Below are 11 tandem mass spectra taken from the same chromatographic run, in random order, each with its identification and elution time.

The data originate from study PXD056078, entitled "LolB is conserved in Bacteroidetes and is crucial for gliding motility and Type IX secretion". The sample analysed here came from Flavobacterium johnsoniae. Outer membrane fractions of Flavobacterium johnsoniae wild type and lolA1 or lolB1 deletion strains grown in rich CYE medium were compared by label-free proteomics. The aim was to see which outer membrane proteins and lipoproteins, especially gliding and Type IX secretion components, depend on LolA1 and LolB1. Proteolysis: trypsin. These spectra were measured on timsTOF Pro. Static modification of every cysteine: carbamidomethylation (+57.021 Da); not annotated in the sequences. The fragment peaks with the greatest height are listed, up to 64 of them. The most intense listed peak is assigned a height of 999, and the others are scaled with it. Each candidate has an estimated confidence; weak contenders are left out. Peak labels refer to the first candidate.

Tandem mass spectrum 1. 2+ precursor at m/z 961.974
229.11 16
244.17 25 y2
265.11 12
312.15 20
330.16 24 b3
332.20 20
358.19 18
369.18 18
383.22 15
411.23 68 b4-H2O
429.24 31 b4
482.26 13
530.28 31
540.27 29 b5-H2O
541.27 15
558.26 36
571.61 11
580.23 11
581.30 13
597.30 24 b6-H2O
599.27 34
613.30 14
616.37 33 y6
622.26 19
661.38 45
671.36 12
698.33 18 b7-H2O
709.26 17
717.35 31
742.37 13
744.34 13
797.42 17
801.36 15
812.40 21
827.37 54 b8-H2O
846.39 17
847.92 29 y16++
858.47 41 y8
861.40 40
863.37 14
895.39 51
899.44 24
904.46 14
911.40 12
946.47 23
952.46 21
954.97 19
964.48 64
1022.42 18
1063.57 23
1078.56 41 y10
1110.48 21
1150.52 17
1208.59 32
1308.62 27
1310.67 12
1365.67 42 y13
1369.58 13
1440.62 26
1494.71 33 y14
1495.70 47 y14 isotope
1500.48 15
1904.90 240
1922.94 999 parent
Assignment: LDTVEGTEGYNQTALSPK (prob. 99%)
Retention time: 28.4 min

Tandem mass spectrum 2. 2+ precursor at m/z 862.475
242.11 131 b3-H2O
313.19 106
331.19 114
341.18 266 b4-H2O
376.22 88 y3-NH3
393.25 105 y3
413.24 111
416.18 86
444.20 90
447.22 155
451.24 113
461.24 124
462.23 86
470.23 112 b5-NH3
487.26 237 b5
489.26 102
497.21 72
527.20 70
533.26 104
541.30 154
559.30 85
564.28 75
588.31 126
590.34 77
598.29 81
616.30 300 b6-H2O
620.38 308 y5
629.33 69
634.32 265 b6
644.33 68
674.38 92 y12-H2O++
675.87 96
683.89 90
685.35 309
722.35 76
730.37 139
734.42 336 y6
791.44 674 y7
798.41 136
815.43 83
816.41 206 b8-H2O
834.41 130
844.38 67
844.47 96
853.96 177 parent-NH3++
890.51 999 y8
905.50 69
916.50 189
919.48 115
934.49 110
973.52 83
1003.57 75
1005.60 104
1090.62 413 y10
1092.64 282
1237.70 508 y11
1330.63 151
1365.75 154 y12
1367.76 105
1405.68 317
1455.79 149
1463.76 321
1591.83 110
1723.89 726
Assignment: TASVQFSIVGNNIFVK (prob. 99%)
Retention time: 48.4 min

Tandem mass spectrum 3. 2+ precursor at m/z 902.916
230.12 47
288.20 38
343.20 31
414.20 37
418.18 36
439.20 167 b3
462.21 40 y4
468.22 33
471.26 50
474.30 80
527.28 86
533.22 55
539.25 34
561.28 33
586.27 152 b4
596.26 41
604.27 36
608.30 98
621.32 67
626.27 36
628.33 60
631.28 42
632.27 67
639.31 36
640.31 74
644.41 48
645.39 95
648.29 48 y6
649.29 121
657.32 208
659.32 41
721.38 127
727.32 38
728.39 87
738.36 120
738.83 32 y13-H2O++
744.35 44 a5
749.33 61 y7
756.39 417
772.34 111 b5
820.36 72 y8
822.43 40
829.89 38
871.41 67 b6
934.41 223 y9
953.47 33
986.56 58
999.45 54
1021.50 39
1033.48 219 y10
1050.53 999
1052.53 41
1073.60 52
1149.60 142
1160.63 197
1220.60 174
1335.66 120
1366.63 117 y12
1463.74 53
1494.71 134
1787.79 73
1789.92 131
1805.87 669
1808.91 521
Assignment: FYQFWVNATDADAEK (prob. 99%)
Probably mixed in: TQLQDAVPMTLGQEFK (2+, m/z 903.46): b3 = 343.20; b4 = 471.26; y5 = 608.30; b6 = 657.32; b7 = 756.39; y7 = 822.43; y8 = 953.47; y9 = 1050.53; y10 = 1149.60; y12 = 1335.66
Retention time: 43.8 min

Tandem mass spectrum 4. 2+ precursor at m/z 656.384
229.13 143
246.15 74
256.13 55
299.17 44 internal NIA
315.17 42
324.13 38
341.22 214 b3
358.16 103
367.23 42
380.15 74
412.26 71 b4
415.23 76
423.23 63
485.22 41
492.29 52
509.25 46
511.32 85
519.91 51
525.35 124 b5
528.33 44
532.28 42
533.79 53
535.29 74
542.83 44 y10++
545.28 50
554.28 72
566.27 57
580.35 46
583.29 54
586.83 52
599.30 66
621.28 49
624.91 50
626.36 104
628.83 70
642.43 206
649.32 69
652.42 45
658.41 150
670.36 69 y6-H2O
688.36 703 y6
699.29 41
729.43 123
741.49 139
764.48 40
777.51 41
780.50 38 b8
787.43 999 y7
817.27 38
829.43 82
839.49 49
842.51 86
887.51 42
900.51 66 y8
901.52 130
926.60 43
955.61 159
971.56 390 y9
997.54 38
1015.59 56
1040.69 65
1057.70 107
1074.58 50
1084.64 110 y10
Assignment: INIAIVGVLEDR (prob. 99%)
Retention time: 49.1 min

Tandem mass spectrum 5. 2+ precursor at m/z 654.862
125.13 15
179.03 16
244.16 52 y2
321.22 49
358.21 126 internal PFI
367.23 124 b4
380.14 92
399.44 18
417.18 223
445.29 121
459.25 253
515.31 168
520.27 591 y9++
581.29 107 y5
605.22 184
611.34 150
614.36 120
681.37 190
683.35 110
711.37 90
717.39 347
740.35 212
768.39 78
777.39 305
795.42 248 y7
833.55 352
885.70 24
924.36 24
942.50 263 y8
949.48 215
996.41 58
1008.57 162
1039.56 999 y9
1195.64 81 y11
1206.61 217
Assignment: IGVPFITSYSPK (prob. 99%)
Retention time: 44.5 min

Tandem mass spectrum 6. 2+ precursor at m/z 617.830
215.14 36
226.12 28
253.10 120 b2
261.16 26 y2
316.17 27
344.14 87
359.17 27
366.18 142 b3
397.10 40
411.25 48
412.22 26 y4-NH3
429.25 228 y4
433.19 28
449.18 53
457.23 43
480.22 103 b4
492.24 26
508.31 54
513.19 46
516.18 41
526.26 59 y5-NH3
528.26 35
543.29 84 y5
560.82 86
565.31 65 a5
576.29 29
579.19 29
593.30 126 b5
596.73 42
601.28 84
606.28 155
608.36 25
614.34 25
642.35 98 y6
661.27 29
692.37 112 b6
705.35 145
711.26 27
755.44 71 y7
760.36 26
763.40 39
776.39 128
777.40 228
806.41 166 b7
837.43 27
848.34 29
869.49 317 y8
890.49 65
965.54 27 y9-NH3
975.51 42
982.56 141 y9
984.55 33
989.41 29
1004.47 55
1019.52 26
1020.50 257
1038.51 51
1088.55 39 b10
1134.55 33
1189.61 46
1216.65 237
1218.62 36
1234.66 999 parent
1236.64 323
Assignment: DHINLVNPANK (prob. 99%)
Probably mixed in: VDELAVNTDTR (2+, m/z 616.81): b3 = 344.14; b4 = 457.23; y4 = 492.24; b5 = 528.26; y5 = 606.28; y6 = 705.35; y7 = 776.39
Retention time: 22.2 min

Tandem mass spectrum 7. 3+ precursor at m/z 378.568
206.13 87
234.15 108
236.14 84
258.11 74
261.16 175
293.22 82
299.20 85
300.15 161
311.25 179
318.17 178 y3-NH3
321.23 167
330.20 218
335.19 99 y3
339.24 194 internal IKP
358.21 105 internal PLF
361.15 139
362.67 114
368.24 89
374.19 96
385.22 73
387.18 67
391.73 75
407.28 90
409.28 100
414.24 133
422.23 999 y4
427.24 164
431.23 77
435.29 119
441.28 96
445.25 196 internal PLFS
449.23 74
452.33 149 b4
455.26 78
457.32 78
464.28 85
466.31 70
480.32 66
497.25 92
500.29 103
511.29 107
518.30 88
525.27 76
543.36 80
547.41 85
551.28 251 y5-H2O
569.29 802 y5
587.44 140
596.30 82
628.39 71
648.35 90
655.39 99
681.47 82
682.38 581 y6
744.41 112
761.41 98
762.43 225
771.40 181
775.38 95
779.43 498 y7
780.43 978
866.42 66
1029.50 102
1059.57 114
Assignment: LIKPLFSTSK (prob. 99%)
Retention time: 29.4 min

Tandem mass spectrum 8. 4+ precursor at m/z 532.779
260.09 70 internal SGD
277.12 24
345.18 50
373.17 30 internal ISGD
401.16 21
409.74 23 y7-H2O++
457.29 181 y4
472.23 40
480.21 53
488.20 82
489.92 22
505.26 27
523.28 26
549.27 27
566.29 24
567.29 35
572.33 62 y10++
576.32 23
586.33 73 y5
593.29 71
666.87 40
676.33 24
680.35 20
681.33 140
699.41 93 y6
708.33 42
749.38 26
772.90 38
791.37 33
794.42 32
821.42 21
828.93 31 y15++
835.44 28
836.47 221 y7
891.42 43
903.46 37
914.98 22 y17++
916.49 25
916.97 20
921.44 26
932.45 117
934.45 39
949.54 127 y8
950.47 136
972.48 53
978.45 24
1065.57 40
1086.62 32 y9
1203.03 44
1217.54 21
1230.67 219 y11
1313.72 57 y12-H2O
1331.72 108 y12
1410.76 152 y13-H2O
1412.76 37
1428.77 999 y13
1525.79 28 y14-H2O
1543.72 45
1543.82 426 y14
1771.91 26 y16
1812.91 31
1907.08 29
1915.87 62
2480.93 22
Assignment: VISGDIDPTSGHIHLEPGKR (prob. 90%)
Retention time: 27.0 min

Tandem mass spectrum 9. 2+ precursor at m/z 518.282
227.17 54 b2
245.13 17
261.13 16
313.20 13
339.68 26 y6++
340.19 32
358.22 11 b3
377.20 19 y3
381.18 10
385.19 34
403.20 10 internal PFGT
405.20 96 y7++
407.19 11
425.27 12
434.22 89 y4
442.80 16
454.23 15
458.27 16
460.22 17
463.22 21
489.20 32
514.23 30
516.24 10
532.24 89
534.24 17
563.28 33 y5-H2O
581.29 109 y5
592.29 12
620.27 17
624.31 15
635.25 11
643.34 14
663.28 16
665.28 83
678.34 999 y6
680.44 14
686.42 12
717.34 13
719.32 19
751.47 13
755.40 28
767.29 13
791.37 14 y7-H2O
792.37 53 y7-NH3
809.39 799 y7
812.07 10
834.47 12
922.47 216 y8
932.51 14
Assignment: ILMPFGTEK (prob. 99%)
Retention time: 38.2 min

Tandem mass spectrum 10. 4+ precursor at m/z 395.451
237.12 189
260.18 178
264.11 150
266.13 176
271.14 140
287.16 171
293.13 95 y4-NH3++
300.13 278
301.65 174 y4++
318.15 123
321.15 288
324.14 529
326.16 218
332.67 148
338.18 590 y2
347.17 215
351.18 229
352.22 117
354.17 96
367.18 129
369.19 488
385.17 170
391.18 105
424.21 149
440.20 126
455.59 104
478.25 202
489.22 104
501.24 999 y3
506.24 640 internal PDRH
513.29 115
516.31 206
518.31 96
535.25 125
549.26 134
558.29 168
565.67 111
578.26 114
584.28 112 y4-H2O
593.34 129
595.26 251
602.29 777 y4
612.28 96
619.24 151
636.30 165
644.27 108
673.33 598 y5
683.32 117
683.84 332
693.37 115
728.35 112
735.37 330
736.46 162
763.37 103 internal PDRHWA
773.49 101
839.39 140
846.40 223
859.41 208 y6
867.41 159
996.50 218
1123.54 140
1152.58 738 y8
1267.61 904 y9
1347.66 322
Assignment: TIPDRHWATYYR (prob. 99%)
Retention time: 24.4 min

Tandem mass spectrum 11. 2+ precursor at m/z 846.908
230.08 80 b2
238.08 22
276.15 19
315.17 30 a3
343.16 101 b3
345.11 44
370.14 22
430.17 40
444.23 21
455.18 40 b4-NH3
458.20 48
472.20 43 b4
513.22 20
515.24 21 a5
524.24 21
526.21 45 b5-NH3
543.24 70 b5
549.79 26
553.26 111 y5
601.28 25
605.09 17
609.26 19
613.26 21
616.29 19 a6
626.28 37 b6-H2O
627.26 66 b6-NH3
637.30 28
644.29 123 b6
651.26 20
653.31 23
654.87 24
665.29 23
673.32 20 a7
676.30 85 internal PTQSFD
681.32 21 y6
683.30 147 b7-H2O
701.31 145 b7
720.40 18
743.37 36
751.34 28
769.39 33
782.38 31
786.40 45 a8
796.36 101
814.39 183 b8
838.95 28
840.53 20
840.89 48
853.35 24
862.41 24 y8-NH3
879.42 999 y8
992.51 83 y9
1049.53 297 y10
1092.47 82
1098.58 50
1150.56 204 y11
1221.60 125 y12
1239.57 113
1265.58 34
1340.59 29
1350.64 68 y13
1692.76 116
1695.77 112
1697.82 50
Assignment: DNIEATGIPTQSFDGK (prob. 99%)
Retention time: 33.0 min